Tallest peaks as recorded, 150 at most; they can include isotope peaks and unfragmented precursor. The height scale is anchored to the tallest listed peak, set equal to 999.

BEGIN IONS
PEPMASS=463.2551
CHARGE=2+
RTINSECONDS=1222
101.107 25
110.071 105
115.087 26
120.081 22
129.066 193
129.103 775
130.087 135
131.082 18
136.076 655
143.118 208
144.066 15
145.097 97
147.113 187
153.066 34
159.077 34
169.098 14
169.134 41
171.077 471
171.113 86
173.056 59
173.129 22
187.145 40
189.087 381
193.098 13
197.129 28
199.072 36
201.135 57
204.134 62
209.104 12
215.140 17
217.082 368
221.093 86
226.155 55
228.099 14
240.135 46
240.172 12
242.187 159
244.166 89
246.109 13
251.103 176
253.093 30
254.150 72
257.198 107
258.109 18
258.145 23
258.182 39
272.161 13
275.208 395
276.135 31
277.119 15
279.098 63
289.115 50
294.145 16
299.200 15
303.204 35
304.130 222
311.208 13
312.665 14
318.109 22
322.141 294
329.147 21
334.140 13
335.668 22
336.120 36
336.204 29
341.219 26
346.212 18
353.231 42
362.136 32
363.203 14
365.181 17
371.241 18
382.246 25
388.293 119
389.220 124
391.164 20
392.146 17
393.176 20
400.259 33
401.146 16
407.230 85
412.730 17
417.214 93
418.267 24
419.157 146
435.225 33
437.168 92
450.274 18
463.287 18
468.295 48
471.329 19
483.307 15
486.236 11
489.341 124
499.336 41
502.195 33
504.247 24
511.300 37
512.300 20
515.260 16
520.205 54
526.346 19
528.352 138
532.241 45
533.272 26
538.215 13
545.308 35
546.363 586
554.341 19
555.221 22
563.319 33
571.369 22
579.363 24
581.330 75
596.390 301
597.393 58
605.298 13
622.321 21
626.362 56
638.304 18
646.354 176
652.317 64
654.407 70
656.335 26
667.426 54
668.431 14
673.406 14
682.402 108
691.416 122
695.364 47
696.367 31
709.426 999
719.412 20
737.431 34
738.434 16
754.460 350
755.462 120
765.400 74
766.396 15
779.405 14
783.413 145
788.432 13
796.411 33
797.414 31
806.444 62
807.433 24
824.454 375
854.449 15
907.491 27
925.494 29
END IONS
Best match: TDYGTIKK (secure)
Modified residues: none
Formula: C41H68N10O14
Calculated mass: 924.4916 Da
Precursor error: +4.3 ppm
Matched intensity: 58%
From protein: Semaphorin-5A (SEMA5A, Q13591)
Position in protein: 424-431
Protein's organism: Homo sapiens
Measured neutral mass: 924.496 Da
Stretches of unproven order: none
Marked peaks:
m/z 101.107: K immonium
m/z 129.103: y1-H2O
m/z 130.087: y1-NH3
m/z 131.082: internal GT-CO
m/z 136.076: Y immonium
m/z 147.113: y1
m/z 159.077: internal GT
m/z 187.145: internal TI-CO
m/z 189.087: a2
m/z 193.098: internal YG-CO
m/z 197.129: internal TI-H2O
m/z 199.072: b2-H2O
m/z 215.140: internal TI
m/z 217.082: b2
m/z 221.093: internal YG
m/z 242.187: internal IK
m/z 251.103: internal DY-CO
m/z 254.150: internal GTI-H2O
m/z 257.198: y2-H2O
m/z 258.182: y2-NH3
m/z 272.161: internal GTI
m/z 275.208: y2
m/z 279.098: internal DY
m/z 304.130: internal YGT-H2O
m/z 322.141: internal YGT
m/z 336.120: internal DYG
m/z 346.212: y6-H2O^2+
m/z 362.136: b3-H2O
m/z 388.293: y3
m/z 400.259: internal GTIK
m/z 412.730: y7^2+
m/z 419.157: b4-H2O
m/z 435.225: internal YGTI
m/z 437.168: b4
m/z 471.329: y4-H2O
m/z 489.341: y4
m/z 520.205: b5-H2O
m/z 528.352: y5-H2O
m/z 538.215: b5
m/z 546.363: y5
m/z 691.416: y6-H2O
m/z 709.426: y6
m/z 806.444: y7-H2O
m/z 807.433: y7-NH3
m/z 824.454: y7

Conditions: The biological source of the sample is Homo sapiens. Protease digestion: not performed. Source instrument: Orbitrap Fusion.